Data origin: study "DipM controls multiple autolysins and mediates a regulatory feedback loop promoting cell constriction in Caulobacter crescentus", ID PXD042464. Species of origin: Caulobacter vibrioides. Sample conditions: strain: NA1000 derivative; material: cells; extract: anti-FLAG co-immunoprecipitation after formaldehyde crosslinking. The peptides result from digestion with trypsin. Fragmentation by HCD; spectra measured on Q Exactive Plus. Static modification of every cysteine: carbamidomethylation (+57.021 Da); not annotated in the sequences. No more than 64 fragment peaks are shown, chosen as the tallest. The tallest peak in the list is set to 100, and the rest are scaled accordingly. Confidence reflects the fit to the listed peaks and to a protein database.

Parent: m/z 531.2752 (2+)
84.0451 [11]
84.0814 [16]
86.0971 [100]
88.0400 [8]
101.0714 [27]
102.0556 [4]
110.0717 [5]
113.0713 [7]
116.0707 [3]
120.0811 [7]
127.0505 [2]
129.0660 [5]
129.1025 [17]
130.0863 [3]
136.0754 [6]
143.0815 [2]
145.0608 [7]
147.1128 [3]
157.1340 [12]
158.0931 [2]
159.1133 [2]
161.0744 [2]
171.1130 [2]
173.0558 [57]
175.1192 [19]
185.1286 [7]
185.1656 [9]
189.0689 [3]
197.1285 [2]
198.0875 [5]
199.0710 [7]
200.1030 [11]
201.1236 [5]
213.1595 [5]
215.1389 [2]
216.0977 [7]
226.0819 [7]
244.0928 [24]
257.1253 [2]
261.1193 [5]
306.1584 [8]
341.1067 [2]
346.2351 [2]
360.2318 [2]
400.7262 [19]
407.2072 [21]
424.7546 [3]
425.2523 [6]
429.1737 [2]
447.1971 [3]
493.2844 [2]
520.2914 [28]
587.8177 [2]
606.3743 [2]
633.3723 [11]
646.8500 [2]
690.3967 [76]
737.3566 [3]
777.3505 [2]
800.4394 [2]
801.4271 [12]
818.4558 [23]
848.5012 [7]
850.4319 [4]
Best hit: DGAQGLLTMR (very strong, 99%)
PTMs: none
Elemental formula: C43H76N14O15S
Monoisotopic mass: 1060.5335 Da
Mass error: +2.2 ppm
Intensity explained: 73%
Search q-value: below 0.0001
Protein match: Protein-glutamate methylesterase/protein-glutamine glutaminase 1 (cheB1, O87717)
Protein positions: 285-294
Species: Caulobacter vibrioides
Precursor neutral mass: 1060.536 Da
Peak assignments: {"86.0971": "Imm-L/I", "690.3967": "y6", "173.0558": "b2", "520.2914": "y4", "101.0714": "Imm-Q", "244.0928": "b3", "818.4558": "y7", "407.2072": "y3", "400.7262": "y7-18^2", "175.1192": "y1", "801.4271": "y7-17", "84.0451": "Imm-Q-17", "633.3723": "y5", "200.1030": "int AQ", "88.0400": "a1", "306.1584": "y2", "226.0819": "b3-18", "216.0977": "a3", "145.0608": "a2", "129.0660": "int GA", "257.1253": "int GAQ", "800.4394": "y7-18", "171.1130": "int GL", "197.1285": "int LT-18", "215.1389": "int LT", "429.1737": "b5", "158.0931": "y1-17"}